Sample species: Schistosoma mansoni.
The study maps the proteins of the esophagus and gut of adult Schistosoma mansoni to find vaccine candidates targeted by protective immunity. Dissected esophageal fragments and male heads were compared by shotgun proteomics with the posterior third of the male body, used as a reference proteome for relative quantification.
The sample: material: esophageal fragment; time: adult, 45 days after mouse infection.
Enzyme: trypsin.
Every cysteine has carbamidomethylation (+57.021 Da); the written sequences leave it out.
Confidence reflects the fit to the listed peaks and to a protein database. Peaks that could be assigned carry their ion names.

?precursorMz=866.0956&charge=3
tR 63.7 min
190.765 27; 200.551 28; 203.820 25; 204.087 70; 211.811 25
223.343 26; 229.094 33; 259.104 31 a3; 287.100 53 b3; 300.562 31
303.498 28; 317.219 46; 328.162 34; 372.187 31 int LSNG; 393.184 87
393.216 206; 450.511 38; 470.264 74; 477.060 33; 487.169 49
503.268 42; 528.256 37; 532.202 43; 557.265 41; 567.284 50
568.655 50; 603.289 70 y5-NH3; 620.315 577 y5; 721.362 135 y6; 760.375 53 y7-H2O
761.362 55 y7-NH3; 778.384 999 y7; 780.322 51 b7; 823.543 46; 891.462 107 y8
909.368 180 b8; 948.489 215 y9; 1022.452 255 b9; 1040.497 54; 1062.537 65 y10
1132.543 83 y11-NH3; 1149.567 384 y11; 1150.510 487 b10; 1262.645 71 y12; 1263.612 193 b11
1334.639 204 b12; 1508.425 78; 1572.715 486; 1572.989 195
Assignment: DGNIDHQELQLALSNGIGTPFNSR
Conf.: secure
Monoisotopic mass: 2595.2677 Da
Error: -1.1 ppm
Share of listed intensity explained: 68%
Backbone bonds with an ion: 14 of 23
From protein: Programmed cell death protein, putative (A0A3Q0KH72)
Species: Schistosoma mansoni
Observed mass: 2595.265 Da
Stretches of unproven order: D1-N3, I4-Q7, P20-R24